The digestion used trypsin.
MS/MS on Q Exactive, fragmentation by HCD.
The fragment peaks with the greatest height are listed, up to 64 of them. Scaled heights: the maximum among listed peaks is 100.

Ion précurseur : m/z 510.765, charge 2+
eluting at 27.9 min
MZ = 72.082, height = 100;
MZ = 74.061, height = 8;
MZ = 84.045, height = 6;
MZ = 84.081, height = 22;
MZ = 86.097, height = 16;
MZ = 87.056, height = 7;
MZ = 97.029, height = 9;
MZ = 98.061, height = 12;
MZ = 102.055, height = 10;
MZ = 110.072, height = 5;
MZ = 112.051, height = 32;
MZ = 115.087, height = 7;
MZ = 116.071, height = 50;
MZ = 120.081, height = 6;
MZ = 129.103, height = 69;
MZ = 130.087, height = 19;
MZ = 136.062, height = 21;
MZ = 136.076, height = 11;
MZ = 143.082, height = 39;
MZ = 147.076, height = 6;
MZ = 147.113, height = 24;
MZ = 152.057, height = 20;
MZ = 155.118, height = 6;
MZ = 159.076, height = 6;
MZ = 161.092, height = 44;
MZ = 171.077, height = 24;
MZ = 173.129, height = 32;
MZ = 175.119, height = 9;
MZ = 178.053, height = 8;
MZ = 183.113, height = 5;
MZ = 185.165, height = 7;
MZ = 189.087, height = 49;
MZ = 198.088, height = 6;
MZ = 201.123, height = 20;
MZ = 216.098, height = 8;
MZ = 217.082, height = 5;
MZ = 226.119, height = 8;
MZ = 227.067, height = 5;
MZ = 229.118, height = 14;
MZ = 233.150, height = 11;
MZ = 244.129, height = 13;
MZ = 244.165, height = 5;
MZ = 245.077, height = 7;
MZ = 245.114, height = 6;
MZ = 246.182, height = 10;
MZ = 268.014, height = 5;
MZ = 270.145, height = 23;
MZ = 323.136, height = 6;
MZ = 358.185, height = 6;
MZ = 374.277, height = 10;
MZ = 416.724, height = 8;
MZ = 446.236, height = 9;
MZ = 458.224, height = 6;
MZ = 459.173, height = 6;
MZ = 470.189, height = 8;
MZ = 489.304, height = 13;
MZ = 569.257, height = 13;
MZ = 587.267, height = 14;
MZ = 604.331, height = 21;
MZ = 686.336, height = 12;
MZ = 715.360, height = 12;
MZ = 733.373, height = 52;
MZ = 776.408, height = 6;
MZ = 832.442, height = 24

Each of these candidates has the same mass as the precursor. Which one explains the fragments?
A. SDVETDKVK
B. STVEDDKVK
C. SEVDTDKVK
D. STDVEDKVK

The answer is B, STVEDDKVK. b and y ions with a match: 4 for A, 9 for B, 5 for C and 7 for D.

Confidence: very strong, 99%
Fragment annotation:
mz,ion
72.082,immonium V
74.061,immonium T
84.045,immonium E-H2O
84.081,immonium K-NH3
102.055,immonium E
129.103,y1-H2O
130.087,y1-NH3
147.113,y1
161.092,a2
171.077,b2-H2O
173.129,int TV-CO
183.113,int TV-H2O
189.087,b2
201.123,int TV
217.082,int ED-CO
227.067,int ED-H2O
229.118,int VE
244.129,int DK
245.077,int ED
246.182,y2
270.145,b3-H2O
358.185,y6-H2O^2
374.277,y3
416.724,y7^2
458.224,int DDKV
459.173,int VEDD
489.304,y4
604.331,y5
715.360,y6-H2O
733.373,y6
832.442,y7